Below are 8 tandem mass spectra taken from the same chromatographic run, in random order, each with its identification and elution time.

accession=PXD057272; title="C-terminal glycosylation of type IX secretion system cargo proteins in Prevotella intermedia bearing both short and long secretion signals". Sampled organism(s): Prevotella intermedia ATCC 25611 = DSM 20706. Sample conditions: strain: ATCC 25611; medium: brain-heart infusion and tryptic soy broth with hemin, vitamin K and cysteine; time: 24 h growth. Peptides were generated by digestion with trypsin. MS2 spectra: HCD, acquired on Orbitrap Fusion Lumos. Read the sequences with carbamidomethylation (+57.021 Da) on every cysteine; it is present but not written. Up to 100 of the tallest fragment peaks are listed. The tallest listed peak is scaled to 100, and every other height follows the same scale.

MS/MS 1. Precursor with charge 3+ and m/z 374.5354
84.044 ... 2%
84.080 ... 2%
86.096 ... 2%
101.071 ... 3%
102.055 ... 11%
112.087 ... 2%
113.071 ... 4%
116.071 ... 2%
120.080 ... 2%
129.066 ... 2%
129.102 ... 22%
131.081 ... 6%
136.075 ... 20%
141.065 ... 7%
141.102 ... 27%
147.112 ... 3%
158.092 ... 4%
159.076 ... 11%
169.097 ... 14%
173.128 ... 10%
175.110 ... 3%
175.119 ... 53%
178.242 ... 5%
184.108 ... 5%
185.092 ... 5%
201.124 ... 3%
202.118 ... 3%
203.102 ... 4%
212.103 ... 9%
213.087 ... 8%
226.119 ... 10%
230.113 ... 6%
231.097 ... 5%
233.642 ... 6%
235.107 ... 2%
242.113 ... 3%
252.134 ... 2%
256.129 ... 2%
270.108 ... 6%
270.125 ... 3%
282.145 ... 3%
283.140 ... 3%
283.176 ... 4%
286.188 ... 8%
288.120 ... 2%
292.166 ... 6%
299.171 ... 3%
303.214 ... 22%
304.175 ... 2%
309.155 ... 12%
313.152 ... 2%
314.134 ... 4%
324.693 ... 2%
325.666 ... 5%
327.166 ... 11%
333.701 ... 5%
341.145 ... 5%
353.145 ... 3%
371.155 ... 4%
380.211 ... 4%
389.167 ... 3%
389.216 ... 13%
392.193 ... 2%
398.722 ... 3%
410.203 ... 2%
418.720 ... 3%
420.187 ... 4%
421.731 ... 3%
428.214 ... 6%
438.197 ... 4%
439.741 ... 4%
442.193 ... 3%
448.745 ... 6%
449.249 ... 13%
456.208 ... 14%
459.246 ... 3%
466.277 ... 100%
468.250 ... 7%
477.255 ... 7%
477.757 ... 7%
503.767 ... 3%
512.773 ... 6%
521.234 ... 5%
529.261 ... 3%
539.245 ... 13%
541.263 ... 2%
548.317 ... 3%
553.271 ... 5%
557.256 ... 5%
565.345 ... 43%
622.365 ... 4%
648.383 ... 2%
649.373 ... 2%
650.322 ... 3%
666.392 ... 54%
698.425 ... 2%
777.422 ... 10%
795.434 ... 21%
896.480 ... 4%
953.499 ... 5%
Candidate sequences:
#1 PAGTETVYKR: 99%
Fragment assignments:
84.044 imm E-H2O
84.080 imm K-NH3
101.071 internal-AG-CO
102.055 imm E
112.087 imm R-NH3
129.066 internal-AG
131.081 internal-GT-CO
136.075 imm Y
141.065 internal-GT-H2O
141.102 a2
158.092 y1-NH3
159.076 internal-GT
169.097 b2
173.128 internal-TV-CO
175.119 y1
201.124 internal-TV
203.102 internal-TE-CO
212.103 internal-AGT-H2O
213.087 internal-TE-H2O
226.119 b3
230.113 internal-AGT
231.097 internal-TE
233.642 y3^2
270.108 internal-GTE-H2O
283.176 y4^2
286.188 y2-NH3
288.120 internal-GTE
292.166 internal-YK
299.171 a4
303.214 y2
309.155 b4-H2O
324.693 y5-H2O^2
327.166 b4
333.701 y5^2
389.167 internal-GTET
389.216 y6-H2O^2
428.214 a5
438.197 b5-H2O
439.741 y7-H2O^2
448.745 y7^2
449.249 y3-NH3
456.208 b5
466.277 y3
468.250 y8-H2O^2
477.255 y8^2
477.757 y8^2+i
503.767 y9-H2O^2
512.773 y9^2
529.261 a6
539.245 b6-H2O
548.317 y4-NH3
557.256 b6
565.345 y4
648.383 y5-H2O
666.392 y5
777.422 y6-H2O
795.434 y6
896.480 y7
953.499 y8
Recorded at 20.0 min

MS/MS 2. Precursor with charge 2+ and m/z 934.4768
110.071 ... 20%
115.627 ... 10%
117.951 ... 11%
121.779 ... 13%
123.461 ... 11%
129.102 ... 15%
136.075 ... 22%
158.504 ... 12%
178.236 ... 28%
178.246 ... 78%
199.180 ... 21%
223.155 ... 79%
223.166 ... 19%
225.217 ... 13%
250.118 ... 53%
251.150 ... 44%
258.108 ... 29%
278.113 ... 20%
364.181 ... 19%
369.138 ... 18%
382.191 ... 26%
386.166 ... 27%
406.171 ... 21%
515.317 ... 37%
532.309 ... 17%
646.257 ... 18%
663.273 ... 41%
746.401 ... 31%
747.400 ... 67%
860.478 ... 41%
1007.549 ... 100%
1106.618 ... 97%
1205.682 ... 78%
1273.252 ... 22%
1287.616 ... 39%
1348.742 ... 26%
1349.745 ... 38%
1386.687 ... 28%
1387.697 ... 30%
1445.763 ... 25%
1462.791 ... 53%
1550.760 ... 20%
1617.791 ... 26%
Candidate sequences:
#1 NYQNE[Methyl]VVFLSQEQKK: 90%
Fragment assignments:
129.102 y1-H2O
136.075 imm Y
250.118 a2
258.108 internal-NE[Methyl]
278.113 b2
386.166 internal-QNE[Methyl]
406.171 b3
532.309 y4
663.273 b5
747.400 y6
860.478 y7
1007.549 y8
1106.618 y9
1205.682 y10
1348.742 y11
1349.745 y11+i
1445.763 y12-NH3
1462.791 y12
Recorded at 36.5 min

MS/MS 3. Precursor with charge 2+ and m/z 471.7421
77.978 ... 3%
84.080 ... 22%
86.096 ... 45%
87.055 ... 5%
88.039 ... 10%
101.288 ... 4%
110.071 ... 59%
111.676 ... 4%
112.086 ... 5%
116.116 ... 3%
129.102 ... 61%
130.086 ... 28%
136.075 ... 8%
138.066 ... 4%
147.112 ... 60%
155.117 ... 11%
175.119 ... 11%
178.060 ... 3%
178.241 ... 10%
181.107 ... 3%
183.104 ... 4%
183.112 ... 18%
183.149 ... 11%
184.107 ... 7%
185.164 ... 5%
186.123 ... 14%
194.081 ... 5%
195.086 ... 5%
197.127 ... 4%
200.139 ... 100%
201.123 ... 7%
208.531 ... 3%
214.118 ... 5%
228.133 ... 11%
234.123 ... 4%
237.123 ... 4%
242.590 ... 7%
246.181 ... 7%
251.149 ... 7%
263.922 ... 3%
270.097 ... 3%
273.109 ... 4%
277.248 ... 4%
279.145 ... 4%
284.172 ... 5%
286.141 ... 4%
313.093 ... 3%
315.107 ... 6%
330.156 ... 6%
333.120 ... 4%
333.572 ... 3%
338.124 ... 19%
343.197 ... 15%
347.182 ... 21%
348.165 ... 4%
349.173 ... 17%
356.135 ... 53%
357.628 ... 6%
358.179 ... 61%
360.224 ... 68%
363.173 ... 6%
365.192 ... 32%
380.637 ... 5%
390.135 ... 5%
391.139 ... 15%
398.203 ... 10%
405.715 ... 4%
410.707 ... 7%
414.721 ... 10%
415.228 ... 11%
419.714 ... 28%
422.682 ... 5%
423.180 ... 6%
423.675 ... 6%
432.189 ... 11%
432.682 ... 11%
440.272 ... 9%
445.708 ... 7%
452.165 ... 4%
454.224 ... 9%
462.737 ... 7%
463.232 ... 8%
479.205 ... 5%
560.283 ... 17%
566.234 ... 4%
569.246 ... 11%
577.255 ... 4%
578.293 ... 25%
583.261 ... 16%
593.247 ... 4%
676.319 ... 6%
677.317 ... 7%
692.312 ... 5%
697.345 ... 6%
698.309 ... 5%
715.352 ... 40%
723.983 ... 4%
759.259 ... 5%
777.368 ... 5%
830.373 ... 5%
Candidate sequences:
#1 NLHW[Dioxidation]NVK: 90%
Fragment assignments:
84.080 imm K-NH3
86.096 imm L/I
87.055 a1
110.071 imm H
129.102 y1-H2O
130.086 y1-NH3
147.112 y1
186.123 internal-NV-CO
200.139 a2
214.118 internal-NV
228.133 b2
246.181 y2
251.149 internal-LH
333.120 internal-W[Dioxidation]N
343.197 y3-NH3
347.182 b3-H2O
348.165 b3-NH3
356.135 internal-HW[Dioxidation]
358.179 y5^2
360.224 y3
365.192 b3
414.721 y6^2
432.189 internal-W[Dioxidation]NV
462.737 p-H2O^2
463.232 p-NH3^2
560.283 y4-H2O
566.234 b4-NH3
569.246 internal-HW[Dioxidation]NV
578.293 y4
583.261 b4
715.352 y5
Recorded at 20.1 min

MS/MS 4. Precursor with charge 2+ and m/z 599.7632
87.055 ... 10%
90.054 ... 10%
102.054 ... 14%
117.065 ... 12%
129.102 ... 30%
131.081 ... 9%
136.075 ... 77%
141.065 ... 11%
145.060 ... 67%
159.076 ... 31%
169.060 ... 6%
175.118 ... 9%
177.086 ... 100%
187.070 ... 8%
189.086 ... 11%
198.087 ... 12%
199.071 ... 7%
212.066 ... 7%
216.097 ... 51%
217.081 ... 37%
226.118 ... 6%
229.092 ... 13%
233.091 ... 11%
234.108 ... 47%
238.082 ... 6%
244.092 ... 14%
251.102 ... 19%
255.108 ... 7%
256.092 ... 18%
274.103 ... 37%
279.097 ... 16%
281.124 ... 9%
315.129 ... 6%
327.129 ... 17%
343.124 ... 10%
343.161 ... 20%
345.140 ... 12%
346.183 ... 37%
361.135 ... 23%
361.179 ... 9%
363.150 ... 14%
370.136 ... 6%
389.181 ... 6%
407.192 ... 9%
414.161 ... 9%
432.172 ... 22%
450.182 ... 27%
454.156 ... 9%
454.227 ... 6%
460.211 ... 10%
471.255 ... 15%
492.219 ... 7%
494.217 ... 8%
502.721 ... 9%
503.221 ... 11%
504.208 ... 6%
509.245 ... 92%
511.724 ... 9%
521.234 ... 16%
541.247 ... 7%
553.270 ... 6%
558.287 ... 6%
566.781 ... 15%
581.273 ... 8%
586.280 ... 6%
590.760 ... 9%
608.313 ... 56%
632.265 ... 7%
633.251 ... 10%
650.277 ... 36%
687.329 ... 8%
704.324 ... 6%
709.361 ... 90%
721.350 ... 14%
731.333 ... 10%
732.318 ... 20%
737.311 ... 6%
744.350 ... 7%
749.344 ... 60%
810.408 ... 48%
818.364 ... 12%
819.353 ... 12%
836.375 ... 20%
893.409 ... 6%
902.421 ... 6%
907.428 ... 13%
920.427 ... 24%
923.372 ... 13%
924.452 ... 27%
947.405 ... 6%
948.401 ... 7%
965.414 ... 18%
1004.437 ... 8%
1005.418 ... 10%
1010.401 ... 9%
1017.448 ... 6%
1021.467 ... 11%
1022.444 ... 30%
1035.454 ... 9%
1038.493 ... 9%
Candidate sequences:
#1 YDKNEVSEGSA: 99%
Fragment assignments:
87.055 imm N
90.054 y1
102.054 imm E
117.065 internal-GS-CO
136.075 imm Y
145.060 internal-GS
159.076 y2-H2O
169.060 internal-EG-H2O
177.086 y2
187.070 internal-EG
189.086 internal-SE-CO
199.071 internal-SE-H2O
216.097 y3-H2O
217.081 internal-SE
234.108 y3
244.092 internal-NE
251.102 a2
256.092 internal-SEG-H2O
274.103 internal-SEG
279.097 b2
343.161 internal-NEV
345.140 y4-H2O
361.135 internal-SEGS
363.150 y4
389.181 b3-H2O
407.192 b3
432.172 y5-H2O
450.182 y5
471.255 internal-KNEV
502.721 b9-H2O^2
503.221 b4-H2O
504.208 b4-NH3
511.724 b9^2
521.234 b4
590.760 p-H2O^2
632.265 b5-H2O
633.251 b5-NH3
650.277 b5
721.350 a6
731.333 b6-H2O
732.318 b6-NH3
749.344 b6
818.364 b7-H2O
819.353 b7-NH3
836.375 b7
902.421 y9-H2O
920.427 y9
947.405 b8-H2O
948.401 b8-H2O+i
965.414 b8
1004.437 b9-H2O
1005.418 b9-NH3
1017.448 y10-H2O
1022.444 b9
1035.454 y10
Recorded at 21.3 min

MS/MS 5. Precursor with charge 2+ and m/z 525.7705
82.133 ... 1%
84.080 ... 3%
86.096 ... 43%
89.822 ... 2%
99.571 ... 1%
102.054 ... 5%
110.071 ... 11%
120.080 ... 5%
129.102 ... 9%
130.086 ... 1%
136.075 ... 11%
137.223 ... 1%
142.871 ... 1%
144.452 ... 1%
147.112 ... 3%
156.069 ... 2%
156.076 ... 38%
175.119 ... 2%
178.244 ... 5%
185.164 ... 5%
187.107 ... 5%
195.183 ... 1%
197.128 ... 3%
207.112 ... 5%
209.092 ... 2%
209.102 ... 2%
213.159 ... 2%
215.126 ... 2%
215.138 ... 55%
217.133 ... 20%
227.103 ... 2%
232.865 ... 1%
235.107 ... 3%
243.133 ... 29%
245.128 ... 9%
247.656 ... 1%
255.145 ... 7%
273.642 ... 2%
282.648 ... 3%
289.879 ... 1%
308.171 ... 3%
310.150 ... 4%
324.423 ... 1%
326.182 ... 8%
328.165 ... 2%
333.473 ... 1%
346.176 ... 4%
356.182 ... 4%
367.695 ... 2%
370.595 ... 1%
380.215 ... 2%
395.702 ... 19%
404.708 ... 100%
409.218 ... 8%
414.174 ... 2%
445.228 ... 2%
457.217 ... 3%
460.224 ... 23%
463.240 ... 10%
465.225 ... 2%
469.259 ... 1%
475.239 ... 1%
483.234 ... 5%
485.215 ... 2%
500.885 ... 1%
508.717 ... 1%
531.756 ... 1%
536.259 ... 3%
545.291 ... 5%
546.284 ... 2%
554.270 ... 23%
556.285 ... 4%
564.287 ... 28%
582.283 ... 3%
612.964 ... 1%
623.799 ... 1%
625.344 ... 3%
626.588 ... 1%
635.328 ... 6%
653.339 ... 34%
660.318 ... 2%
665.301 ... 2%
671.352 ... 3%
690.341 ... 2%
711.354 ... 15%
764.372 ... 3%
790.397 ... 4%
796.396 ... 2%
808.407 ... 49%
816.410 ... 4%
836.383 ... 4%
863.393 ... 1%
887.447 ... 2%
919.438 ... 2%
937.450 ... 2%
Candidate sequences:
#1 IEPFTHAVH: 99%
Fragment assignments:
86.096 imm L/I
102.054 imm E
110.071 imm H
120.080 imm F
156.076 y1
209.092 internal-EP-H2O
209.102 internal-HA
215.138 a2
217.133 internal-PF-CO
227.103 internal-EP
243.133 b2
245.128 internal-PF
255.145 y2
273.642 y5-H2O^2
282.648 y5^2
308.171 y3-H2O
310.150 internal-THA
326.182 y3
328.165 internal-PFT-H2O
346.176 internal-PFT
356.182 y6^2
395.702 y7-H2O^2
404.708 y7^2
409.218 internal-THAV
445.228 y4-H2O
457.217 internal-FTHA
460.224 y8-H2O^2
463.240 y4
483.234 internal-PFTH
554.270 internal-PFTHA
564.287 y5
653.339 internal-PFTHAV
711.354 y6
790.397 y7-H2O
796.396 b7
808.407 y7
919.438 y8-H2O
937.450 y8
Recorded at 26.9 min

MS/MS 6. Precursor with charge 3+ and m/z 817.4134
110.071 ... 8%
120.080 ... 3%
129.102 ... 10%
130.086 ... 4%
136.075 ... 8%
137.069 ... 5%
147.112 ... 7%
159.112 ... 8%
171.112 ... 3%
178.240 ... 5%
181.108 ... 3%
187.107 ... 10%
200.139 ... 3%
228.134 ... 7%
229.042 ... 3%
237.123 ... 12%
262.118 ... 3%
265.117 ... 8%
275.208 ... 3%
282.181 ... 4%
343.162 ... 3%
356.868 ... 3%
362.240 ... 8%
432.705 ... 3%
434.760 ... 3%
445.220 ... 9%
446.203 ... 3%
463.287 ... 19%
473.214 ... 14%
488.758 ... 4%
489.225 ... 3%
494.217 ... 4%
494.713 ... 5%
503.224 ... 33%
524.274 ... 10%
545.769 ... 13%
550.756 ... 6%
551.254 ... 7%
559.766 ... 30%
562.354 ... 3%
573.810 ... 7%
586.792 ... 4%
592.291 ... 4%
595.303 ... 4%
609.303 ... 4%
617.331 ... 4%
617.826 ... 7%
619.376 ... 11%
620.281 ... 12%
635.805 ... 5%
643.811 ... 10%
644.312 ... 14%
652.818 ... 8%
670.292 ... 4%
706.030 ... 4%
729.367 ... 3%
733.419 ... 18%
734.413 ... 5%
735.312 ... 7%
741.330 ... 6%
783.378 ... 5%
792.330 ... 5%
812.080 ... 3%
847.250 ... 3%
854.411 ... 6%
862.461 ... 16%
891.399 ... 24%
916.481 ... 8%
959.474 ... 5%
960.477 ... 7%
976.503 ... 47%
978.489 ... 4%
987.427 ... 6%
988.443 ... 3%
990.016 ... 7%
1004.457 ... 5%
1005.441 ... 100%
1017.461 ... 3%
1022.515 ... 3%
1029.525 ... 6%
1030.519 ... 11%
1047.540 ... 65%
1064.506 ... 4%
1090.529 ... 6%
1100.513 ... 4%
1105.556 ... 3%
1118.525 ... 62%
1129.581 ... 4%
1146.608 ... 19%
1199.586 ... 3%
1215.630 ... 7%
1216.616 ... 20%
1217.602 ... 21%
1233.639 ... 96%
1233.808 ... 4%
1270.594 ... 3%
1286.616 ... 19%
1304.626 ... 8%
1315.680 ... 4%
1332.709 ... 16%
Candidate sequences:
#1 TYAHFN[Deamidated]GVNLVSVANENGVTSKK: 99%
Fragment assignments:
110.071 imm H
120.080 imm F
129.102 y1-H2O
130.086 y1-NH3
136.075 imm Y
147.112 y1
159.112 internal-VS-CO
171.112 internal-VA
187.107 internal-VS
200.139 internal-NL-CO
228.134 internal-NL
237.123 a2
265.117 b2
275.208 y2
362.240 y3
445.220 a4
446.203 b8^2
463.287 y4
473.214 b4
488.758 y9^2
494.217 b9-H2O^2
494.713 b9-NH3^2
503.224 b9^2
524.274 y10^2
550.756 b10-H2O^2
551.254 b10-NH3^2
559.766 b10^2
562.354 y5
573.810 y11^2
592.291 a5
609.303 b11^2
617.331 y12^2
619.376 y6
620.281 b5
643.811 b12-H2O^2
644.312 b12-H2O^2+i
652.818 b12^2
733.419 y7
735.312 b6
792.330 b7
862.461 y8
891.399 b8
959.474 y9-NH3
976.503 y9
987.427 b9-H2O
1005.441 b9
1029.525 y10-H2O
1030.519 y10-NH3
1047.540 y10
1090.529 a10
1100.513 b10-H2O
1118.525 b10
1129.581 y11-NH3
1146.608 y11
1199.586 b11-H2O
1215.630 y12-H2O
1216.616 y12-NH3
1217.602 b11
1233.639 y12
1286.616 b12-H2O
1304.626 b12
1315.680 y13-NH3
1332.709 y13
Recorded at 37.1 min

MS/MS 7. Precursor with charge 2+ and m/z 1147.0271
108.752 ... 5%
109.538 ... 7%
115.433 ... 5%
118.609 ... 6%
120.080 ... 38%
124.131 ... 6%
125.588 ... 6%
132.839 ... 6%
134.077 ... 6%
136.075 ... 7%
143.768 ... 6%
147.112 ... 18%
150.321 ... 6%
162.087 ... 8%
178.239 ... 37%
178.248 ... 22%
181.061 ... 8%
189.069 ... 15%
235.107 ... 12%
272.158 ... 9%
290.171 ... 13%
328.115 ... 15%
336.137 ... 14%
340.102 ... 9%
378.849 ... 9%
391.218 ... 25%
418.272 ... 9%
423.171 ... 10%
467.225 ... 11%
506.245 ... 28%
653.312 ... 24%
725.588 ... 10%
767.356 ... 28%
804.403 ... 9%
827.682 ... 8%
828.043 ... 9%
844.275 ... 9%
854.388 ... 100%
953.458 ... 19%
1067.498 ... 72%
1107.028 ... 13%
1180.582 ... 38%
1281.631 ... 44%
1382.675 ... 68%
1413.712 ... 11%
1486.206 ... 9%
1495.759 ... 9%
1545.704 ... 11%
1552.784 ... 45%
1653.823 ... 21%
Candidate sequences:
#1 GMFSGCTGLTTLNVSNFDTE[Methyl]K: 90%
Fragment assignments:
120.080 imm F
147.112 y1
189.069 b2
235.107 internal-FS
272.158 y2-H2O
290.171 y2
336.137 b3
391.218 y3
423.171 b4
506.245 y4
653.312 y5
767.356 y6
854.388 y7
953.458 y8
1067.498 y9
1180.582 y10
1281.631 y11
1382.675 y12
1495.759 y13
1552.784 y14
1653.823 y15
Recorded at 49.9 min

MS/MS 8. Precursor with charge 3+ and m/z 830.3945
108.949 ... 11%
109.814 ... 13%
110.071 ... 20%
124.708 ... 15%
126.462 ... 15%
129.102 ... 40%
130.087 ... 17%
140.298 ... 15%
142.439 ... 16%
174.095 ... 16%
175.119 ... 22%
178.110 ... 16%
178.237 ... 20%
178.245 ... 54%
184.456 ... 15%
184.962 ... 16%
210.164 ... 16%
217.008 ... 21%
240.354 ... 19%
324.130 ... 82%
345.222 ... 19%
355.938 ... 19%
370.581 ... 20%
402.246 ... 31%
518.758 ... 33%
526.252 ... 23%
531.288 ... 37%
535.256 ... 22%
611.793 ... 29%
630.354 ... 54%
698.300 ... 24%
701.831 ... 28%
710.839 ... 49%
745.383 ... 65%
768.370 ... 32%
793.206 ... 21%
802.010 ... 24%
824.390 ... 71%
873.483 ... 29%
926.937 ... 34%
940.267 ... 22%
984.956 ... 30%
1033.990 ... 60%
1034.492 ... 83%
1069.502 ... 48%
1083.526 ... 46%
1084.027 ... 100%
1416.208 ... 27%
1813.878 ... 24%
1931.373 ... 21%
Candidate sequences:
#1 EGHVVDRFEPTADM[Dioxidation]KDVEAGVR: 90%
Fragment assignments:
110.071 imm H
175.119 y1
324.130 b3
402.246 y4
518.758 y9^2
526.252 b9-H2O^2
531.288 y5
535.256 b9^2
611.793 y11^2
630.354 y6
701.831 y13-H2O^2
710.839 y13^2
745.383 y7
768.370 y20^3
824.390 p-H2O^3
873.483 y8
926.937 y16^2
1033.990 y18^2
1034.492 y18^2+i
1069.502 b9
1083.526 y19^2
1084.027 y19^2+i
Recorded at 29.7 min